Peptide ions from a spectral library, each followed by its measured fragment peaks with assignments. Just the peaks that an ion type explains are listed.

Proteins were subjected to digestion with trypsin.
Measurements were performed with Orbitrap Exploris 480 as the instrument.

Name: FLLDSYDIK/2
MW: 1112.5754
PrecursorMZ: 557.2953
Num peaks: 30
120.081 100 imm F
129.102 8 y1-H2O
130.086 3 y1-NH3
136.076 6 imm Y
147.113 10 y1
199.181 5 internal LL-CO
201.124 3 internal LD-CO
203.066 3 internal DS
227.176 2 internal LL
229.119 6 internal LD
233.165 84 a2
242.187 2 y2-H2O
251.103 2 internal SY
260.197 24 y2
261.160 26 b2
279.097 3 internal YD
298.140 2 internal LDS-H2O
316.150 4 internal LDS
342.203 3 internal LLD
348.119 3 internal DSY-H2O
366.130 16 internal DSY
375.223 10 y3
479.214 3 internal LDSY
481.156 24 internal DSYD
538.287 5 y4
625.318 28 y5
740.345 42 y6
835.419 3 y7-H2O
853.430 100 y7
966.515 18 y8
Match probability: 0.99

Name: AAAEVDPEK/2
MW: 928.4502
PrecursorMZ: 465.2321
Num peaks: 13
115.086 52 a2
129.102 100 y1-H2O
130.086 31 y1-NH3
143.081 44 b2
147.113 50 y1
258.145 9 y2-H2O
373.208 88 y3
488.238 17 y4
587.303 23 y5
698.333 8 y6-H2O
716.346 25 y6
787.381 63 y7
858.422 7 y8
Match probability: 0.99

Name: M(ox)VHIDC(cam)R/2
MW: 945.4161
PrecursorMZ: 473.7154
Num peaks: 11
110.071 77 imm H
112.087 13 imm R-NH3
158.092 19 y1-NH3
175.119 100 y1
219.116 13 a2
335.150 42 y2
366.178 9 internal HID
450.176 9 y3
563.260 29 y4
700.318 94 y5
799.386 8 y6
Match probability: 0.99

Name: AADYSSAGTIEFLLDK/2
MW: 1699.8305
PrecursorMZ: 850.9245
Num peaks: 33
115.087 21 a2
120.081 21 imm F
129.102 17 y1-H2O
136.076 64 imm Y
143.081 28 b2
147.113 15 y1
215.139 9 internal TI
227.175 7 internal LL
251.103 45 internal YS
258.109 94 b3
262.140 23 y2
279.098 13 internal DY
348.119 11 internal DYS-H2O
366.130 8 internal DYS
375.224 25 y3
390.202 11 internal IEF
393.177 22 a4
421.173 7 b4
488.308 32 y4
489.269 16 internal FLLD
490.190 7 b5-H2O
635.376 39 y5
764.420 45 y6
877.500 25 y7
978.552 18 y8
1017.559 8 y9-H2O
1035.572 100 y9
1106.610 55 y10
1175.635 11 y11-H2O
1193.642 78 y11
1262.664 13 y12-H2O
1280.673 99 y12
1443.736 12 y13
Match probability: 0.99